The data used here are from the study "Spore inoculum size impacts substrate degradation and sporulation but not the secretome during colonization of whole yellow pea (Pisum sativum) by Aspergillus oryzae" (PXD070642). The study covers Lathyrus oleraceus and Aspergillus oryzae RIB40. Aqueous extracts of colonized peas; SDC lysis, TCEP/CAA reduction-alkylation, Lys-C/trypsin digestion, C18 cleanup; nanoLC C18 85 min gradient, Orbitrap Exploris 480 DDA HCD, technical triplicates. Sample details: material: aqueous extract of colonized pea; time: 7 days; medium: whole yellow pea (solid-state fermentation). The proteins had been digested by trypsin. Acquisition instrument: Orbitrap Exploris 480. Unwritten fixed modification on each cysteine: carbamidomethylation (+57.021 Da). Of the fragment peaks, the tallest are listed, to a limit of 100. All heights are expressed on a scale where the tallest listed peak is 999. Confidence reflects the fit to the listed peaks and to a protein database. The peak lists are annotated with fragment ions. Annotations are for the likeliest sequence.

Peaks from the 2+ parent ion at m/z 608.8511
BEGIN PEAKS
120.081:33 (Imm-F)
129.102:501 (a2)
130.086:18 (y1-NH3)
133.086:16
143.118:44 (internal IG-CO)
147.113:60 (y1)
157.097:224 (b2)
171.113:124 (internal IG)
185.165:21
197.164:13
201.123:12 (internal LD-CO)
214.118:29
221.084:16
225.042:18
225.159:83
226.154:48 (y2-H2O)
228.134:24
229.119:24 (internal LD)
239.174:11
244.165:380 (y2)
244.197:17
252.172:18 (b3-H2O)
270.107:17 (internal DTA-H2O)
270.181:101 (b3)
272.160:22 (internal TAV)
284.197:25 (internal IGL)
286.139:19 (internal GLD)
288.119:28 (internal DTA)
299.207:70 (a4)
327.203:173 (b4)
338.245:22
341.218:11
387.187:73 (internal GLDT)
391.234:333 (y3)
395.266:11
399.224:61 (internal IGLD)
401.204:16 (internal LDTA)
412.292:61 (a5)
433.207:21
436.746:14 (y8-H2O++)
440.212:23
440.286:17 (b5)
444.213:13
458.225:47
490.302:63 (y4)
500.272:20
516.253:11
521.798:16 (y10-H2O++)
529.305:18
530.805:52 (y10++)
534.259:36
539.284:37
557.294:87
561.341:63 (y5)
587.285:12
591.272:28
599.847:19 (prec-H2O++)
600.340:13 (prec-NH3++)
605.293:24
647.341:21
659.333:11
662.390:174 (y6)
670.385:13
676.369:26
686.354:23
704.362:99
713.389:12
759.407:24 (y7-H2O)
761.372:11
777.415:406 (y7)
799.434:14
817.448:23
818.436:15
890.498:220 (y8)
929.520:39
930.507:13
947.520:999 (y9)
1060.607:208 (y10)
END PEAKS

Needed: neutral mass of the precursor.
1215.688 Da. Working: subtract the proton mass 1.00728 from the m/z, then multiply by 2.

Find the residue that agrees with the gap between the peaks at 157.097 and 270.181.
Difference 113.084, in line with leucine or isoleucine (L/I) (residue mass 113.084).

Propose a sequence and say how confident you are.
GVIGLDTAVFPK
Match probability: 0.99